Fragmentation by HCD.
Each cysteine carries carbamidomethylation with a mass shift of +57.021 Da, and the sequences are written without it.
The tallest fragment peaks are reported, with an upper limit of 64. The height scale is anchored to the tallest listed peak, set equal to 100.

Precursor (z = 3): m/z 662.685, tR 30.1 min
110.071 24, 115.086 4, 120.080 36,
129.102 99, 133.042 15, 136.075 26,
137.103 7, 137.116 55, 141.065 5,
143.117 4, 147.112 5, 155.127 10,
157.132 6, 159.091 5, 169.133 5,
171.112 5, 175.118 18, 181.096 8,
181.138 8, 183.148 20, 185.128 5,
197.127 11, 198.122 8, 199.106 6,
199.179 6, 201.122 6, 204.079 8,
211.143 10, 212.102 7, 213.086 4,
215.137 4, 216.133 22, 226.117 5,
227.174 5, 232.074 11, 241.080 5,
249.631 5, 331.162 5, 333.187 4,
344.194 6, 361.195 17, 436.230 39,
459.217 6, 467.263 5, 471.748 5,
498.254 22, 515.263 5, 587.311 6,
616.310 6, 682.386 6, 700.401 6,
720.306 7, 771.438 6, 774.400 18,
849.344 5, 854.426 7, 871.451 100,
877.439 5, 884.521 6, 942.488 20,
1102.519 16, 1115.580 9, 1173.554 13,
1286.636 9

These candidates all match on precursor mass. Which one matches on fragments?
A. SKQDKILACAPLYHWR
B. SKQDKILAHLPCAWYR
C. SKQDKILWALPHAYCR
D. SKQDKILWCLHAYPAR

Candidate A: SKQDKILACAPLYHWR. Matched b and y ions per candidate: 20 for A, 10 for B, 8 for C and 8 for D.

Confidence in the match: confident
Peak assignments:
| m/z | ion |
|---|---|
| 175.118 | y1 |
| 361.195 | y2 |
| 498.254 | y3 |
| 249.631 | y3^2 |
| 331.162 | y4^2 |
| 774.400 | y5 |
| 871.451 | y6 |
| 436.230 | y6^2 |
| 942.488 | y7 |
| 471.748 | y7^2 |
| 1102.519 | y8 |
| 1173.554 | y9 |
| 1286.636 | y10 |
| 216.133 | b2 |
| 344.194 | b3 |
| 459.217 | b4 |
| 587.311 | b5 |
| 700.401 | b6 |
| 884.521 | b8 |
| 1115.580 | b10 |
| 854.426 | y6-17 |
| 877.439 | y14-17^2 |
| 198.122 | b2-18 |
| 199.106 | b2-17 |
| 682.386 | b6-18 |
| 157.132 | int LA-28 |
| 183.148 | int PL-28 |
| 185.128 | int LA |
| 199.179 | int IL-28 |
| 204.079 | int AC-28 |
| 211.143 | int PL |
| 227.174 | int IL |
| 232.074 | int AC |
| 110.071 | imm(H) |
| 133.042 | imm(C(cam)) |
| 136.075 | imm(Y) |
| 159.091 | imm(W) |